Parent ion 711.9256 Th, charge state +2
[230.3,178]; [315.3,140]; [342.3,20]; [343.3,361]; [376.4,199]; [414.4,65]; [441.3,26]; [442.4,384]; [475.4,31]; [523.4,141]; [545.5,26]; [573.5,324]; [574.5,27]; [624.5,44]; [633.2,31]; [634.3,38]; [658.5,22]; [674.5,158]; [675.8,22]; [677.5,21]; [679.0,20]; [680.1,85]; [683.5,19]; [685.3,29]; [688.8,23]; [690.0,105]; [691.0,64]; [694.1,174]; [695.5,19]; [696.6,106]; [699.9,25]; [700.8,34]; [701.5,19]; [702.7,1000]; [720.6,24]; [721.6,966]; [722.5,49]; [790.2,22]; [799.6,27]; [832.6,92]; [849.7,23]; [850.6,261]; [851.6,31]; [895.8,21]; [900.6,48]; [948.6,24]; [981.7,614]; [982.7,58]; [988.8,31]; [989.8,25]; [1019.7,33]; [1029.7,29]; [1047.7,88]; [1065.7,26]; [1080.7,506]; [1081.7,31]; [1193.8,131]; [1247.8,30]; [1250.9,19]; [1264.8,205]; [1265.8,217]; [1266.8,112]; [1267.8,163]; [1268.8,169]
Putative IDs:
1) [TMT6plex]-LVMEPTFK[TMT6plex], 0.99
Modifications: a TMT 6/10/11-plex tag on the N-terminus and a TMT 6/10/11-plex tag on K8
Precursor error: +0.6 ppm
Cleavages seen: 7 of 7
Organism: Homo sapiens
Measured neutral mass: 1421.837 Da
What each peak is: 315.3: a1 | 343.3: b1 | 376.4: y1 | 414.4: a2 | 442.4: b2 | 523.4: y2 | 545.5: a3 | 573.5: b3 | 574.5: b3 iso1 | 624.5: y3 | 674.5: a4 | 721.6: y4 | 722.5: y4 iso1 | 799.6: b5 | 832.6: y5-H2O | 850.6: y5 | 851.6: y5 iso1 | 900.6: b6 | 981.7: y6 | 982.7: y6 iso1 | 1019.7: a7 | 1029.7: b7-H2O | 1047.7: b7 | 1080.7: y7 | 1081.7: y7 iso1

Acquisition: Sample species: Homo sapiens. Recorded for this sample: run type: fraction series; strain: Jurkat; material: cells; health: T-cell acute lymphoblastic leukemia cell line; time: 4 hours; tmt channels: vehicle (DMSO) x3, ALV1 1 µM, ALV2 1 µM; fraction: 18. The enzyme used for digestion was trypsin. Recorded with CID fragmentation (instrument: Orbitrap Fusion Lumos). Fragments were measured at unit resolution, so match them within 0.5 m/z.